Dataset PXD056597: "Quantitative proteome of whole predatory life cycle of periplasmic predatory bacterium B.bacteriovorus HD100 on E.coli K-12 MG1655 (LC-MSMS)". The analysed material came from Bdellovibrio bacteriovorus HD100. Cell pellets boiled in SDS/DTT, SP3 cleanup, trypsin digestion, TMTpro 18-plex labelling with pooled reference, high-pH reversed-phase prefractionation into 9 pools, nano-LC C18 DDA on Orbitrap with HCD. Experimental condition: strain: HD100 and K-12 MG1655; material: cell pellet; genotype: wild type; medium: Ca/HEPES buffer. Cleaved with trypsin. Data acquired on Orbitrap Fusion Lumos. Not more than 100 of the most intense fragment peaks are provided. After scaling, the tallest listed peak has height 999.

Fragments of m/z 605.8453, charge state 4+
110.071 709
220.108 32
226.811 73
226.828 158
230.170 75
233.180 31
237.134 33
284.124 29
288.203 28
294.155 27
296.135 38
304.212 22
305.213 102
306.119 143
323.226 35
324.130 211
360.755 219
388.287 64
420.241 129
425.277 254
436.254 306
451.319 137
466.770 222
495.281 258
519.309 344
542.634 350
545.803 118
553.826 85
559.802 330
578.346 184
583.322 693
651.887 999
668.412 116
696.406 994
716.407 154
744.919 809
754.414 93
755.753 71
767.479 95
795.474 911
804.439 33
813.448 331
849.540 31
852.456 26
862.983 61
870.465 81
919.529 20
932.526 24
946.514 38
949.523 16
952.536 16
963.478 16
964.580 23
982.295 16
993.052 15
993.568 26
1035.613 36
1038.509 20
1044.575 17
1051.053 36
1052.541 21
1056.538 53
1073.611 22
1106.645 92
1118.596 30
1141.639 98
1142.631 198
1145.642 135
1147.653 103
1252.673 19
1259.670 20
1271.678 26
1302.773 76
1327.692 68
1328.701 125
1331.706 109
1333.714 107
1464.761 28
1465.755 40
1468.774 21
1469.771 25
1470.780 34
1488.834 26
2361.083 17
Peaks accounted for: [(110.07, "immonium H"), (237.13, "int. VH"), (284.12, "int. GEP"), (294.16, "int. VHG"), (304.21, "y2 2+"), (305.21, "whole tag"), (306.12, "int. HGE-H2O"), (324.13, "int. HGE"), (360.76, "y3 2+"), (425.28, "y4 2+"), (436.25, "b1"), (451.32, "y1"), (466.77, "b5 2+"), (495.28, "b6 2+"), (542.63, "y12 3+"), (553.83, "y7 2+"), (559.80, "b7 2+"), (583.32, "b2"), (651.89, "y9 2+"), (668.41, "a3"), (696.41, "b3"), (716.41, "y10 2+"), (744.92, "y11 2+"), (767.48, "a4"), (795.47, "b4"), (804.44, "y12-H2O 2+"), (813.45, "y12 2+"), (849.54, "y4"), (862.98, "y13 2+"), (919.53, "y14 2+"), (932.53, "b5"), (964.58, "y5"), (993.05, "y15 2+"), (1035.61, "y6"), (1106.65, "y7"), (1118.60, "b7"), (1302.77, "y9"), (1488.83, "y11")]
Candidates:
  [TMTpro]-MFLVHGEPVAADELRK[TMTpro] | 99%
Modifications: a TMTpro tag on the N-terminus and a TMTpro tag on K16; Calculated monoisotopic mass: 2419.3543 Da; Species: Bdellovibrio bacteriovorus; Residues whose order the peaks leave open: P8-V9